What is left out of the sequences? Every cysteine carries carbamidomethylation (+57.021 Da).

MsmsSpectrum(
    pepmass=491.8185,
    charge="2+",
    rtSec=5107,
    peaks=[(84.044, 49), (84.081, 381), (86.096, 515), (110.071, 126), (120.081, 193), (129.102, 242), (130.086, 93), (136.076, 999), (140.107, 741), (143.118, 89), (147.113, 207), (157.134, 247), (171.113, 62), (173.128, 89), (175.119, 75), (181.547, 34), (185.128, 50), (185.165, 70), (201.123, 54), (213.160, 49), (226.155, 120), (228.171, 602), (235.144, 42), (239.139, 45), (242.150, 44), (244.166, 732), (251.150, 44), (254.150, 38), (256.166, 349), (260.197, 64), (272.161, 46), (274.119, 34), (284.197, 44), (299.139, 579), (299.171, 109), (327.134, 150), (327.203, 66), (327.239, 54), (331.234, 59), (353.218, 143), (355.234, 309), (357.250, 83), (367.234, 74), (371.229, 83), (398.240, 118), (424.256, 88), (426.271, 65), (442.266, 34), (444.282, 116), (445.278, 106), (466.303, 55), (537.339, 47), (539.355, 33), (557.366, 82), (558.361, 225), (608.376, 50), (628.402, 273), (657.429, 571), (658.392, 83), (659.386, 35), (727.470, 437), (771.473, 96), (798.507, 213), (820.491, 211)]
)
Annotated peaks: 147.11 (y1 +K); 244.17 (y2 +P); 357.25 (y3 +L); 444.28 (y4 +S); 557.37 (y5 +I); 628.40 (y6 +A); 727.47 (y7 +V); 798.51 (y8 +A); 256.17 (b2 +K[+56.0262]A); 355.23 (b3 +V); 426.27 (b4 +A); 539.36 (b5 +I); 129.10 (y1-H2O); 130.09 (y1-NH3); 226.16 (y2-H2O); 239.14 (b2-NH3); 608.38 (b6-H2O); 157.13 (a1); 228.17 (a2); 327.24 (a3); 143.12 (internal AV-CO); 171.11 (internal AV); 173.13 (internal IS-CO); 185.13 (internal AI); 201.12 (internal IS); 242.15 (internal AVA); 254.15 (internal AIS-H2O); 272.16 (internal AIS); 284.20 (internal VAI); 371.23 (internal VAIS); 84.08 (K-NH3 immonium); 86.10 (L/I immonium)
ID: K[+56.0262]AVAISLPK (prob. 85%)
Mass error: +0.2 ppm | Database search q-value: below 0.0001 | Protein match: Serpin H1 (SERPINH1, P50454) | Location: 300-308 | Protein's organism: Homo sapiens

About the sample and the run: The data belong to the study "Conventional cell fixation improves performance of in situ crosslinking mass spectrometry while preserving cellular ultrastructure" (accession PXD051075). Species in the dataset: Escherichia coli and Homo sapiens. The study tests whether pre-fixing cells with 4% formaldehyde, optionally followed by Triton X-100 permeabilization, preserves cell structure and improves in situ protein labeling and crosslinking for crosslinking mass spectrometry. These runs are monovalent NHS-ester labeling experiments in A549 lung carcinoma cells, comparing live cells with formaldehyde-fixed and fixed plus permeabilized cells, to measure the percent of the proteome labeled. Conditions of this sample: strain: A549; material: cells; treatment: no fixation; dose: 1 mM labeling reagent; time: 30 min labeling; medium: Ham's F-12K with 10% FBS. Enzymatic digestion was performed using trypsin. For these measurements the instrument was Orbitrap Eclipse and fragmentation was done by HCD.